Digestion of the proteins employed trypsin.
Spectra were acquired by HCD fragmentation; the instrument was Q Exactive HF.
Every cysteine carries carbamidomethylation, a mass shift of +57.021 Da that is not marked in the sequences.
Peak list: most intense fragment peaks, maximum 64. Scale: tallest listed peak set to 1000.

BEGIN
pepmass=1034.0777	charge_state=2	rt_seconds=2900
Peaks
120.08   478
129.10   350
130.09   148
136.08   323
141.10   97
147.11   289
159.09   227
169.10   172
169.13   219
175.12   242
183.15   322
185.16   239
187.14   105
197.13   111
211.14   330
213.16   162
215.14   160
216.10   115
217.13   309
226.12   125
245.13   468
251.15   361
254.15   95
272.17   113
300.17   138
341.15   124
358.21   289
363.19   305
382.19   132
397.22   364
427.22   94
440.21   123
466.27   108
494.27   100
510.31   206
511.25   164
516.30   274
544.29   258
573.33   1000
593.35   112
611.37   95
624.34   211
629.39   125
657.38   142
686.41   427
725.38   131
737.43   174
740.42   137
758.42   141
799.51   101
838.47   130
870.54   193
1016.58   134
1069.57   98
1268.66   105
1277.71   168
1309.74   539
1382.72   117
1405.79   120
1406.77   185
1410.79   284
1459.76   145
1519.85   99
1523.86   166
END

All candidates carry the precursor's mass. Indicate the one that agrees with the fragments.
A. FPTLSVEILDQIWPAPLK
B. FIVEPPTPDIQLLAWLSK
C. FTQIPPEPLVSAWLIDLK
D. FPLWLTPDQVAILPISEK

D fits best.

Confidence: secure
Peak assignments:
| m/z | ion |
|---|---|
| 573.33 | y5 |
| 1309.74 | y12 |
| 120.08 | immonium F |
| 245.13 | b2 |
| 686.41 | y6 |
| 397.22 | internal-PLW |
| 129.10 | y1-H2O |
| 211.14 | internal-PL |
| 183.15 | internal-PL-CO |
| 217.13 | a2 |
| 363.19 | y3 |
| 147.11 | y1 |
| 358.21 | b3 |
| 1410.79 | y13 |
| 516.30 | a4 |
| 544.29 | b4 |
| 159.09 | immonium W |
| 624.34 | internal-PDQVAI |
| 510.31 | internal-PLWL |
| 870.54 | y8 |
| 1523.86 | y14 |
| 215.14 | internal-LT |
| 130.09 | y1-NH3 |
| 657.38 | b5 |
| 758.42 | b6 |
| 300.17 | internal-LW |
| 740.42 | b6-H2O |
| 341.15 | internal-PDQ |
| 440.21 | internal-PDQV |
| 272.17 | internal-LW-CO |
| 197.13 | internal-LT-H2O |
| 1268.66 | b11 |
| 187.14 | internal-LT-CO |
| 799.51 | y7 |
| 427.22 | internal-LTPD |